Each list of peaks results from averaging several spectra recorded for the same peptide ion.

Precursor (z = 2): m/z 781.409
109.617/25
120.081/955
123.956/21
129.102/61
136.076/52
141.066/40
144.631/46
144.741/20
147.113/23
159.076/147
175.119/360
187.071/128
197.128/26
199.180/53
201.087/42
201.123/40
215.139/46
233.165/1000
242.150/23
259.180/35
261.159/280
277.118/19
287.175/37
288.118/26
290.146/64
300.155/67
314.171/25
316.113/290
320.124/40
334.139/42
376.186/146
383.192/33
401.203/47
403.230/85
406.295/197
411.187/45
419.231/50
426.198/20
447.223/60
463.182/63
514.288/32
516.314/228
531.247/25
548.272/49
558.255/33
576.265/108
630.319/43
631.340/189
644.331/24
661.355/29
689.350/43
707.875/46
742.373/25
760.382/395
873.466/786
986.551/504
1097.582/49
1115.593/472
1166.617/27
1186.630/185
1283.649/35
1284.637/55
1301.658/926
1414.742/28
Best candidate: FLN(deam)AEIIEDILDR (secure)
Elemental formula: C70H112N16O24; Calculated monoisotopic mass: 1560.8035 Da; Backbone bonds with an ion: 12 of 12
Ion assignments:
  120.081 immonium F
  159.076 int N(deam)A-CO
  175.119 y1
  187.071 int N(deam)A
  201.087 int AE
  233.165 a2
  261.159 b2
  290.146 y2
  300.155 int LN(deam)A
  314.171 int AEI
  316.113 int N(deam)AE
  376.186 b3
  403.230 y3
  419.231 a4
  447.223 b4
  516.314 y4
  548.272 a5
  558.255 b5-H2O
  576.265 b5
  631.340 y5
  661.355 a6
  689.350 b6
  707.875 y12++
  742.373 y6-H2O
  760.382 y6
  873.466 y7
  986.551 y8
  1097.582 y9-H2O
  1115.593 y9
  1186.630 y10
  1283.649 y11-H2O
  1284.637 y11-NH3
  1301.658 y11
  1414.742 y12

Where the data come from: organism=Escherichia coli. The experiment used HCD for fragmentation.